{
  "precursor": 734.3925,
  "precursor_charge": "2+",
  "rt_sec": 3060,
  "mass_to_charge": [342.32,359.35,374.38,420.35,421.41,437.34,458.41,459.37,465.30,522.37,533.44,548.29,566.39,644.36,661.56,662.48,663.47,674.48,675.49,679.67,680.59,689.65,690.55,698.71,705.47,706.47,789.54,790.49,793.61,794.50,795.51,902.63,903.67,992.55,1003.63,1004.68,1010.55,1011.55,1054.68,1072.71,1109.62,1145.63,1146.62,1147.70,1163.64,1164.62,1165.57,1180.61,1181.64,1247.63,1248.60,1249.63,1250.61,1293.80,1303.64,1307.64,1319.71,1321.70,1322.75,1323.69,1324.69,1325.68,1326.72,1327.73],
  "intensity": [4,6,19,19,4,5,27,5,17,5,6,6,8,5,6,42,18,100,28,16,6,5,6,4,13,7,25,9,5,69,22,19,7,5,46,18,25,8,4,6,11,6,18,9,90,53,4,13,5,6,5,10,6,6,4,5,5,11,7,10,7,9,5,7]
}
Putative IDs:
* (+304.21)-C(+57.02)TLDSEVALR	99%
PTMs: an iTRAQ 8-plex tag on the N-terminus and carbamidomethylation on C1 | Calculated mass: 1466.7706 Da | Explained intensity: 52% | Cleavages seen: 8 of 9 | Order not fixed by the main ion series: S5-E6
Marked peaks:
342.32	y3-NH3
359.35	y3
437.34	a1
458.41	y4
459.37	y4 M+1
465.30	b1
548.29	b2-H2O
566.39	b2
661.56	b3-H2O
674.48	y6
675.49	y6 M+1
789.54	y7
790.49	y7 M+1
794.50	b4
795.51	b4 M+1
902.63	y8
903.67	y8 M+1
992.55	b6-H2O
1003.63	y9
1004.68	y9 M+1
1010.55	b6
1011.55	b6 M+1
1109.62	b7
1180.61	b8
1181.64	b8 M+1
1293.80	b9

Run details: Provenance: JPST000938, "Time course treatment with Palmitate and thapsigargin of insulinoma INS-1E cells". Material from Rattus rattus was analysed. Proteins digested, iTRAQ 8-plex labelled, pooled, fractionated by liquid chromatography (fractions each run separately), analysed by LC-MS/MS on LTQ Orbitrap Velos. Sample details: material: INS-1E insulinoma cells; strain: INS-1E. Proteolysis: trypsin. The spectra come from LTQ Orbitrap Velos, and fragmentation was by CID. Fragments were measured at unit resolution, so match them within 0.5 m/z.